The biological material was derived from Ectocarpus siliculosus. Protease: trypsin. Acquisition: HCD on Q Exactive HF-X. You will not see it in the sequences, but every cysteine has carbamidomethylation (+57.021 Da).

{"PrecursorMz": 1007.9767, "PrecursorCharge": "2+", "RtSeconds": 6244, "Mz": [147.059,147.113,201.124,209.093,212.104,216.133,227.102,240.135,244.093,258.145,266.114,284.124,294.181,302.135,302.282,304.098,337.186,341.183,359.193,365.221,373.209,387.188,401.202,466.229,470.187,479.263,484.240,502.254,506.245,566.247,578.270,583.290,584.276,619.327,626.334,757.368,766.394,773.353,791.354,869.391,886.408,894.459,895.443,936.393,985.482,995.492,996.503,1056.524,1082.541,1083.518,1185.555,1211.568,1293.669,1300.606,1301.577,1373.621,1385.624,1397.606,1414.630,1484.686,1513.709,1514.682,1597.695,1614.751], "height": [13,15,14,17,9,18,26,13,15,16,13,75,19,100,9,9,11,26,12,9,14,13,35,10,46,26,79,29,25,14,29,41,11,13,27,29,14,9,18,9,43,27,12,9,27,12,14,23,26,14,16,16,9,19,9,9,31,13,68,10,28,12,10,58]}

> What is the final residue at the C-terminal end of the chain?
That is lysine (K).

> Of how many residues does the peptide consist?
Residue count: 18.

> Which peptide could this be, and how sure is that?
[Acetyl]-TTGVTVNDEAVEMFNAFK 99%

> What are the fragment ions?
y_1 at 147.11, int. VT at 201.12, b_2-H2O at 227.10, int. TGV-H2O at 240.14, int. TGV at 258.15, b_3-H2O at 284.12, y_2 at 294.18, b_3 at 302.14, int. TGVT at 359.19, y_3 at 365.22, a_4 at 373.21, b_4 at 401.20, y_4 at 479.26, b_5-H2O at 484.24, b_5 at 502.25, y_10-H2O 2+ at 584.28, y_5 at 626.33, y_6 at 757.37, y_7-NH3 at 869.39, y_7 at 886.41, y_8 at 985.48, y_9 at 1056.52, y_10 at 1185.56, y_11 at 1300.61, y_12-NH3 at 1397.61, y_12 at 1414.63, y_13 at 1513.71, y_14-NH3 at 1597.70, y_14 at 1614.75

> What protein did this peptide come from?
ADF-H domain-containing protein (Esi_0349_0021, D7FYP5), residues 2 to 19.

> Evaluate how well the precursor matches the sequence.
A theoretical m/z of 1007.9750 puts the error at +1.7 ppm.

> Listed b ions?
b3, b4 and b5.

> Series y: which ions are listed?
y1, y2, y3, y4, y5, y6, y7, y8, y9, y10, y11, y12, y13 and y14.